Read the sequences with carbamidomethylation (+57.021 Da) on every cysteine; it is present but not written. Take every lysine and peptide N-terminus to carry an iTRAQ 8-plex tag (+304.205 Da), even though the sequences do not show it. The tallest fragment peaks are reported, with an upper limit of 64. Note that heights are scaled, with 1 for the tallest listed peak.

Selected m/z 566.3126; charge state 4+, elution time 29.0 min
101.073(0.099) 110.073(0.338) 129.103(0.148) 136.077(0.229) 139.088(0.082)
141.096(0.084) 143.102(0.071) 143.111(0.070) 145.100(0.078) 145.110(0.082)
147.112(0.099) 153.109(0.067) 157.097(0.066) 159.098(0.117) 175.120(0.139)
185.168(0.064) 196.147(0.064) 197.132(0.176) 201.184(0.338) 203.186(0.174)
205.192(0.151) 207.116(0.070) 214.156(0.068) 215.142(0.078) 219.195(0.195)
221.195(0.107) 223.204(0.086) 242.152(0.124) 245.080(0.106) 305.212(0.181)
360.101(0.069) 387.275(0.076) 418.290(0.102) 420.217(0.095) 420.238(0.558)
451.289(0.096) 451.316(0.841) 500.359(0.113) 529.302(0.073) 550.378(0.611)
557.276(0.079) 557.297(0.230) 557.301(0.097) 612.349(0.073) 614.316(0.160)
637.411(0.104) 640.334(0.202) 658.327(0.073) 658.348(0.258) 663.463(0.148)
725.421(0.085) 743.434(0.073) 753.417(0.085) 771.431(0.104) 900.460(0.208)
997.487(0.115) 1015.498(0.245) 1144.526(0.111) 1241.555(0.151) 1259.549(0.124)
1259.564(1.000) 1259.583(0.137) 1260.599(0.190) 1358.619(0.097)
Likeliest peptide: DHTLEDEDVIQIVK
Estimated confidence: 99%
Next best: none
Mods: only the fixed ones | Calculated monoisotopic mass: 2261.2365 Da | Precursor error: -6.7 ppm | Explained intensity: 54% | Backbone bonds with an ion: 12 of 13 | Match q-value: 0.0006 | Species: Felis catus | Observed mass: 2261.221 Da | Stretches of unproven order: I10-Q11
Explained peaks: [(451.316, "y1+"), (550.378, "y2+"), (663.463, "y3+"), (420.238, "b1+"), (557.297, "b2+"), (658.348, "b3+"), (771.431, "b4+"), (900.460, "b5+"), (1015.498, "b6+"), (1144.526, "b7+"), (1259.564, "b8+"), (1358.619, "b9+"), (640.334, "b3-H2O+"), (753.417, "b4-H2O+"), (997.487, "b6-H2O+"), (1241.555, "b8-H2O+"), (529.302, "a2+"), (743.434, "a4+"), (360.101, "internal-DED"), (110.073, "imm(H)"), (305.212, "tag ion")]

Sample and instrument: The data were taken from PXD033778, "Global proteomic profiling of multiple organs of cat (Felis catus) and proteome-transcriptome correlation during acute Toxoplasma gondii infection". Sample species: Felis catus. Conditions of this sample: time: 7 days post-infection. Digested with trypsin. Which instrument? TripleTOF 5600.